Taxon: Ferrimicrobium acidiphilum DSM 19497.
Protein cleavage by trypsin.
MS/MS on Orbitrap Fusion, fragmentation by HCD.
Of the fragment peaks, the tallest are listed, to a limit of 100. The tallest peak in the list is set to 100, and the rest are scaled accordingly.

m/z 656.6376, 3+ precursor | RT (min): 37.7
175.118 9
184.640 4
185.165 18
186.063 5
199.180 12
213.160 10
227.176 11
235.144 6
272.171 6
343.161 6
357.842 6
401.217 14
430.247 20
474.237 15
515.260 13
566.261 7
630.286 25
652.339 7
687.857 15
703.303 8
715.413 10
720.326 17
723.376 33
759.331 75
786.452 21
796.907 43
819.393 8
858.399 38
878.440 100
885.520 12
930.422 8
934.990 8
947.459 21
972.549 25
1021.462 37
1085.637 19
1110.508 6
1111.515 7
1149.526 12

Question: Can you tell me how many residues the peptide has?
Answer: 16 residues long.

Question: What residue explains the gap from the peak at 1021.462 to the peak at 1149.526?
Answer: Here the gap is 128.064, a match for glutamine (Q) with its residue mass of 128.059.

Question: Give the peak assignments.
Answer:
ion	m/z
y1	175.118
int(NEV)	343.161
y3	401.217
y4	515.260
y9-H2O 2+	566.261
y5	630.286
b6-NH3	703.303
b6	720.326
y6	759.331
b7	819.393
y7	858.399
b8-NH3	930.422
b8	947.459
y8	1021.462
b9	1110.508
b9 M+1	1111.515
y9	1149.526

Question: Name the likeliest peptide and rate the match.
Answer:
#1 TDLFNEVQYVEDNPER (prob. 0.99)